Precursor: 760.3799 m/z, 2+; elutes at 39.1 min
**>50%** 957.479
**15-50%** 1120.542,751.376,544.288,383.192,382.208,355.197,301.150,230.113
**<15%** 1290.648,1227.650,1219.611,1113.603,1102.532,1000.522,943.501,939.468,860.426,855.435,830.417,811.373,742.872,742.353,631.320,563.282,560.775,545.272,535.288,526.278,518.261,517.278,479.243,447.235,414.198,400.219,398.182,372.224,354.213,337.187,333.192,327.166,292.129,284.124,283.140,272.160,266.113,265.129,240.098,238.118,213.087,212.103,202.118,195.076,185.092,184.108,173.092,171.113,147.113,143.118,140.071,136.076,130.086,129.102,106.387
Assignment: QTAVYPTQSPGGWK
Probability correct: 99%
Calculated mass: 1518.7467 Da | Intensity explained: 83% | Cleavages seen: 10 of 13 | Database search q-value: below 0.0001 | From protein: Allophanate hydrolase 2 subunit 1 (SMUL_2513, A0AA86DYY4) | Protein's organism: Sulfurospirillum multivorans | Measured neutral mass: 1518.745 Da
What each peak is:
129.102: y1-H2O
130.086: y1-NH3
136.076: imm(Y)
143.118: internal AV-CO
147.113: y1
171.113: internal AV
173.092: internal TA
185.092: internal SP
202.118: a2
212.103: b2-H2O
213.087: b2-NH3
230.113: b2
272.160: internal TAV
283.140: b3-H2O
284.124: b3-NH3
301.150: b3
327.166: internal PTQ
333.192: y2
372.224: a4
382.208: b4-H2O
383.192: b4-NH3
398.182: internal PGGW
400.219: b4
414.198: internal PTQS
447.235: y4
479.243: y9(2+)
535.288: a5
544.288: y5
545.272: b5-H2O
560.775: y10(2+)
563.282: b5
631.320: y6
742.353: y7-NH3
751.376: parent-H2O(2+)
860.426: y8
939.468: y9-H2O
957.479: y9
1102.532: y10-H2O
1120.542: y10
1219.611: y11
1290.648: y12

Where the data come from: Species in the dataset: Sulfurospirillum multivorans and Sulfurospirillum cavolei NBRC 109482. The sample: material: cells; extract: crude extract, short SDS gel cleanup. The proteins underwent trypsin digestion. MS/MS on Orbitrap Fusion, fragmentation by HCD.